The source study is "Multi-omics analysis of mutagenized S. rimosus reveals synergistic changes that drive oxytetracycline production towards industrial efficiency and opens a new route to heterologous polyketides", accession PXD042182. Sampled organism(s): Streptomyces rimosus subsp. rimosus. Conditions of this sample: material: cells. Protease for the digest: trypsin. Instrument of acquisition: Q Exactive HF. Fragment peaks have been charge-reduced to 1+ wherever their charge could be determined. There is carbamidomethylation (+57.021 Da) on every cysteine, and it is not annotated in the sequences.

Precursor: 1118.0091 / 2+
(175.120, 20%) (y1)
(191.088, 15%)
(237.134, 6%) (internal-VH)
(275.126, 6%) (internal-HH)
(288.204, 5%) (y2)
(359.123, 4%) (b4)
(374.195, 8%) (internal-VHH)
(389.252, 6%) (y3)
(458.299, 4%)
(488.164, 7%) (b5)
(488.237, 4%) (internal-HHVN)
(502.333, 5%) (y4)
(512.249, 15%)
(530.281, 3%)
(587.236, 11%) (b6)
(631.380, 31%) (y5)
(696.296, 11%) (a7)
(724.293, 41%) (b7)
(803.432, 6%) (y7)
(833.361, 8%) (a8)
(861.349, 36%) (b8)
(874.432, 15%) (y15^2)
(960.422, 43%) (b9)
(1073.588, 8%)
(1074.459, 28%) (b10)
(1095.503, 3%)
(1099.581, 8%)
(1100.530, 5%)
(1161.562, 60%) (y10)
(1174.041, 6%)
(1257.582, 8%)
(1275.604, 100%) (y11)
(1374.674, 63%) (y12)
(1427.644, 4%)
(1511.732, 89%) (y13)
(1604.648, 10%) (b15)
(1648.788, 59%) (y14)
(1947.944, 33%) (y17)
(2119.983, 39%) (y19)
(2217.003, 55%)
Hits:
  DGDAEVHHVNPTCGDEITLR, probability 99%
Elemental formula: C91H143N29O35S; Theoretical neutral mass: 2234.0022 Da; Precursor mass error: +0.6 ppm; Bond coverage: 15 of 19; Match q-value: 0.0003; Protein match: NifU-like protein (nifU, A0ABY3ZAA2); Residues: 20-39; Precursor neutral mass: 2234.004 Da; Residues whose order the peaks leave open: G2-D3, P11-C13, G14-D15